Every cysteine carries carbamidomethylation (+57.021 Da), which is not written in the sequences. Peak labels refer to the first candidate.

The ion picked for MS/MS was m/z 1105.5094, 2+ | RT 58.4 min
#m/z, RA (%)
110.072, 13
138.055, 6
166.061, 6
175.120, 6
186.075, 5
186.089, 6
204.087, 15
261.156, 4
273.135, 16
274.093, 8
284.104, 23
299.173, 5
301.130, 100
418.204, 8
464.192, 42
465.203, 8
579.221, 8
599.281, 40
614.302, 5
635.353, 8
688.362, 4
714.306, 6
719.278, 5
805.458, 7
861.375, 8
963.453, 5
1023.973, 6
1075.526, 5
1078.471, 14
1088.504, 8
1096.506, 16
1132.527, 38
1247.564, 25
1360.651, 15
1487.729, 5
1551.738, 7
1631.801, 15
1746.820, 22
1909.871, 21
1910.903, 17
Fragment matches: 175.120: y1 +R, 599.281: y5, 714.306: y6 +D, 861.375: y7 +F, 1075.526: y9 +TL, 1132.527: y10 +G, 1247.564: y11 +D, 1360.651: y12 +L, 1631.801: y15 +GTL, 1746.820: y16 +N(deam), 1909.871: y17 +Y, 1023.973: y18 2+ +H, 301.130: b2 +YH, 464.192: b3 +Y, 579.221: b4 +N(deam), 963.453: b8, 1078.471: b9 +D, 719.278: b6-H2O, 273.135: a2, 1096.506: parent-H2O 2+, 110.072: imm. H
Likeliest peptide: YHYN(deam)GTLLDGTLFDSSYSR - 99%
PTMs: deamidation on N4 | Formula: C99H140N24O34 | Monoisotopic mass: 2208.9964 Da | Mass error: +3.6 ppm | Intensity explained: 73% | Bond coverage: 12 of 18 | Protein match: Peptidyl-prolyl cis-trans isomerase FKBP9 (FKBP9, O95302) | Protein's organism: Homo sapiens | Neutral mass: 2209.004 Da

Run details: Taxon: Homo sapiens. The peptides result from digestion with trypsin. Ion dissociation was performed by HCD.